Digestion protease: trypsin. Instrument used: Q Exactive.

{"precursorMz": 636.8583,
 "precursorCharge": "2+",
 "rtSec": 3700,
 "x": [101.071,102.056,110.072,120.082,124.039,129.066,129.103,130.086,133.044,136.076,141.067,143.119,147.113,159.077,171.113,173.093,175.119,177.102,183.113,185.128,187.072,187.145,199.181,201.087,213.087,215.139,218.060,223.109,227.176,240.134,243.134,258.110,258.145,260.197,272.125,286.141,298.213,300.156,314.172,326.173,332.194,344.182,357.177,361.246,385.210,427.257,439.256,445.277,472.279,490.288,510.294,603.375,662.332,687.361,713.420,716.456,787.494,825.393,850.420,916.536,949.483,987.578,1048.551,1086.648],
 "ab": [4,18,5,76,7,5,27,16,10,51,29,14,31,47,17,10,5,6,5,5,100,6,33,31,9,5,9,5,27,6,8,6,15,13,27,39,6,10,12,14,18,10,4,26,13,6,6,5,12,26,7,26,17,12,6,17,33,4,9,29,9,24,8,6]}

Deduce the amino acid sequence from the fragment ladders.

In neutral form, the 2+ precursor at m/z 636.8583 has a mass of 1271.702 Da.

y ions, from the C-terminus, starting at water plus a proton (19.018):
y1 147.113: +128.095 = K
y2 260.197: +113.084 = L/I
y3 361.246: +101.049 = T
y4 490.288: +129.042 = E
y5 603.375: +113.087 = L/I
y6 716.456: +113.081 = L/I
y7 787.494: +71.038 = A
y8 916.536: +129.042 = E
y9 987.578: +71.042 = A
y10 1086.648: +99.070 = V
Gap between the last y ion and the whole peptide (MH+): 186.06 = a gap that fits W, or A + D, or E + G (order open)

The b series goes from the N-terminus, and its starting value is a proton (1.007):
b ion 187.072: +186.065 = a gap that fits W, or A + D, or E + G (order open)
b ion 286.141: +99.069 = V
b ion 357.177: +71.036 = A

Reading, N- to C-terminus: <gap 186.065>VAEALLETLK (unresolved stretches are given as masses). Each L may be isoleucine.

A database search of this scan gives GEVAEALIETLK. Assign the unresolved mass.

186.065 Da is GE, whose residues add up to 186.064.
The peptide's calculated mass is 1271.697 Da.

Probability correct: 99%
Ions assigned: 102.056 is Imm-E, 129.103 is y1-H2O, 130.086 is y1-NH3, 143.119 is int. VA-CO, 147.113 is y1, 159.077 is a2, 171.113 is int. VA, 173.093 is int. AE-CO, 185.128 is int. AL, 187.072 is b2, 187.145 is int. TL-CO, 199.181 is int. LI-CO, 201.087 is int. AE, 215.139 is int. TL, 227.176 is int. LI, 243.134 is int. IE, 258.145 is a3, 260.197 is y2, 272.125 is int. AEA, 286.141 is b3, 298.213 is int. ALI, 300.156 is int. EVA, 314.172 is int. EAL, 326.173 is int. IET-H2O, 344.182 is int. IET, 357.177 is b4, 361.246 is y3, 385.210 is int. AEAL, 427.257 is int. EALI, 472.279 is y4-H2O, 490.288 is y4, 603.375 is y5, 716.456 is y6, 787.494 is y7, 916.536 is y8, 987.578 is y9, 1086.648 is y10